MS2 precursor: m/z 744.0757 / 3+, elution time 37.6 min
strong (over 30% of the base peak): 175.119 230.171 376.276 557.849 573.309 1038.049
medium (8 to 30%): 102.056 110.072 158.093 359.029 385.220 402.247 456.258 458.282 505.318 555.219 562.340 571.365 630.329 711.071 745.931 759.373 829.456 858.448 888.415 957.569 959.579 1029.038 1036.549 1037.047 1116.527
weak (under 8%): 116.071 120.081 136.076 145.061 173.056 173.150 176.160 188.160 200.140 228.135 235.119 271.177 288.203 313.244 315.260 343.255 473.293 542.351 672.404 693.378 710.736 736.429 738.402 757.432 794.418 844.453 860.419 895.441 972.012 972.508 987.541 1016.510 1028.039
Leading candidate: (tmt)-K(succ)DGEEIDK(tmt)NQINIR
Match probability: 90%
Chemical formula: C89[13C]8H162N24[15N]2O33; Share of listed intensity explained: 52%; Source protein: Myosin-binding protein C, slow-type (Mybpc1, A0A571BEN1); Protein's organism: Mus musculus; Order not shown by the fragments: I6-D7
Ion assignments: y1 +R = 175.119 | y2 +I = 288.203 | y3 +N = 402.247 | y6 +NQI = 757.432 | y7 2+ +K(tmt) = 557.849 | y10 2+ +EID = 736.429 | y12 2+ +GE = 829.456 | b1 +(tmt)-K(succ) = 458.282 | b2 +D = 573.309 | b3 +G = 630.329 | b4 +E = 759.373 | b5 +E = 888.415 | b7 +ID = 1116.527 | b9 2+ +K(tmt)N = 794.418 | b10 2+ +Q = 858.448 | b12 2+ +IN = 972.012 | y1-NH3 = 158.093 | y2-NH3 = 271.177 | y3-NH3 = 385.220 | a5 = 860.419 | prec-NH3 3+ = 738.402 | imm(E) = 102.056 | whole tag = 230.171 | b12 2+ iso1 = 972.508

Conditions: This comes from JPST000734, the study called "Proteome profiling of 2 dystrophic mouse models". This sample is of Mus musculus origin. enzyme=trypsin. MS instrument: Q Exactive | fragmentation: HCD.